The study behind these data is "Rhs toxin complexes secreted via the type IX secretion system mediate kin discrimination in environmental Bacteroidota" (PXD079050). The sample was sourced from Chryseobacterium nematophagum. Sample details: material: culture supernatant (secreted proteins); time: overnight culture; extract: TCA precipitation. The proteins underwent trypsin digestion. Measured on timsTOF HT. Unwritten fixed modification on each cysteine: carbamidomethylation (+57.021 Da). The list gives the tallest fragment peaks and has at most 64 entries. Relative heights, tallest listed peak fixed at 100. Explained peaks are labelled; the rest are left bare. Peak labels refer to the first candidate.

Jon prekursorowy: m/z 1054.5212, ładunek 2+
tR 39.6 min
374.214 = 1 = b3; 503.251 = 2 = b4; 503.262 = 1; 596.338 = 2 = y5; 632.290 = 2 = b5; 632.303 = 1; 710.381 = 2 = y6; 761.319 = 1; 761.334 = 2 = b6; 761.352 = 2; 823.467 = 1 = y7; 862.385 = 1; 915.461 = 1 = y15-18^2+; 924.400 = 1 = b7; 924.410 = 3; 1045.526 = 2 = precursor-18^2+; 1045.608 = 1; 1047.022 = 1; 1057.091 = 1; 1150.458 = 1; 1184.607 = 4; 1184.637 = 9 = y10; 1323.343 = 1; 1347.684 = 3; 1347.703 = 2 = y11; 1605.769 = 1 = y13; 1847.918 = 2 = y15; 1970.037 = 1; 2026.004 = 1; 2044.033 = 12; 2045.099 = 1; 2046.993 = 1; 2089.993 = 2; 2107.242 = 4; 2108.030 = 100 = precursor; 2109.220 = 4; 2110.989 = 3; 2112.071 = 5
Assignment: M(ox)LLEEEYPTYLNASYKK (confident, 99%)
Mods: oxidation on M1 | Theoretical neutral mass: 2107.0184 Da | Error: +4.5 ppm | Backbone bonds with an ion: 9 of 16 | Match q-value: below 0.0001 | Neutral mass: 2107.028 Da | Stretches of unproven order: M1-L2, P8-Y10, A13-K17